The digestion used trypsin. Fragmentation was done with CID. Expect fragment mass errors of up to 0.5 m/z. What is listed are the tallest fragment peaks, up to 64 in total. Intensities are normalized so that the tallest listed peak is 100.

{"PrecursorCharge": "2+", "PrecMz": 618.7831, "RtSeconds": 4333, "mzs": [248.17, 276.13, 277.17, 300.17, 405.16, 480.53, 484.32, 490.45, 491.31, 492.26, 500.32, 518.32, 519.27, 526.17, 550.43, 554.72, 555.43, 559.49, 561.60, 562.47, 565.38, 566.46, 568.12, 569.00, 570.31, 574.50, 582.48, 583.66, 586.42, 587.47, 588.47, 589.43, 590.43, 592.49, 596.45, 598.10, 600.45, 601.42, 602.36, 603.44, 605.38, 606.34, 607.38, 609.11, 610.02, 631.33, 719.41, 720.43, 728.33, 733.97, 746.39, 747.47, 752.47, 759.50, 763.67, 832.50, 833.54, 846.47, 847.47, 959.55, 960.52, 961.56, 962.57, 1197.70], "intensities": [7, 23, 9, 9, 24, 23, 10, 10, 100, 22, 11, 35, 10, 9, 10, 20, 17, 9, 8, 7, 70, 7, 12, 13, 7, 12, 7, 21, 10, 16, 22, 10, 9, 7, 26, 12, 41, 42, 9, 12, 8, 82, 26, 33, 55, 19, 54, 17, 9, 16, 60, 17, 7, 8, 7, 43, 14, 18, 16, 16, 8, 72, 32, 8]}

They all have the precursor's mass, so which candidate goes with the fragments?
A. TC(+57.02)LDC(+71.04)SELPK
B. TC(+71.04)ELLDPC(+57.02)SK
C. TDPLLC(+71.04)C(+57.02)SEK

B
Ion types: b and y; matched: 3 for A, 11 for B and 3 for C.

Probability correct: 0.90
Explained peaks:
- a2, 248.17
- b2, 276.13
- b3, 405.16
- y4, 491.31
- y4 M+1, 492.26
- b4-H2O, 500.32
- b4, 518.32
- b4 M+1, 519.27
- y5, 606.34
- y5 M+1, 607.38
- prec-H2O++, 610.02
- b5, 631.33
- y6, 719.41
- y6 M+1, 720.43
- b6-H2O, 728.33
- b6, 746.39
- b6 M+1, 747.47
- y7, 832.50
- y7 M+1, 833.54
- y8, 961.56
- y8 M+1, 962.57